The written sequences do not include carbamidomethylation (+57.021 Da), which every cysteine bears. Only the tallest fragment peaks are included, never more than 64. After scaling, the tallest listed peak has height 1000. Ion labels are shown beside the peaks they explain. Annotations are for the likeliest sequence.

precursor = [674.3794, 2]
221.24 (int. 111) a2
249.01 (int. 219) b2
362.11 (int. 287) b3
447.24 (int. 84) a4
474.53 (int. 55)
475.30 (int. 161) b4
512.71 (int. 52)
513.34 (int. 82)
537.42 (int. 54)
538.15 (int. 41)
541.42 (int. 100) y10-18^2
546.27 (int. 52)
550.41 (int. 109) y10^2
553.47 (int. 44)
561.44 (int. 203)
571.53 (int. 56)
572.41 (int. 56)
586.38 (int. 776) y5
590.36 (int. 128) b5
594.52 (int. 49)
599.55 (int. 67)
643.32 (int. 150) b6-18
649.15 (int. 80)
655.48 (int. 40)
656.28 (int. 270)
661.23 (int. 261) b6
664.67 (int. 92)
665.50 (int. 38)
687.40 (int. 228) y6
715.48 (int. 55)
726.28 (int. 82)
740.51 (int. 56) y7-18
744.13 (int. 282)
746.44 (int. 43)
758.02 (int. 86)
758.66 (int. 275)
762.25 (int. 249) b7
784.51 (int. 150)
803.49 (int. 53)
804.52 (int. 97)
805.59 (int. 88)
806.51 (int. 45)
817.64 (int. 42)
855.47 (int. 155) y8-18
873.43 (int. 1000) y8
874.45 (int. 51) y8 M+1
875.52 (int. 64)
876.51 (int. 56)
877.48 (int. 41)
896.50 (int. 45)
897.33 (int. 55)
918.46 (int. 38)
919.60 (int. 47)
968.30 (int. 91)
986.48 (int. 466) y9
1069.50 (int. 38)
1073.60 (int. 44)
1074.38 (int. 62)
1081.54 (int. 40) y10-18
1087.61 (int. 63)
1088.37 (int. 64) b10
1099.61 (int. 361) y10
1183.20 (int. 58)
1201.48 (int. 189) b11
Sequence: TFLIDATPTQIK
Confidence: high, 99%
Formula: C62H102N14O19
Theoretical neutral mass: 1346.7446 Da
Share of listed intensity explained: 61%
Bond coverage: 8 of 11
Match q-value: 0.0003
Protein's organism: Oryza sativa
Precursor neutral mass: 1346.744 Da

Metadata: Species sampled: Oryza sativa. The sample: material: undifferentiated cultured cells; extract: tryptic digest. The peptides come from proteins digested with trypsin. The instrument was LTQ Orbitrap. Fragment masses are of low resolution, good to about 0.5 m/z.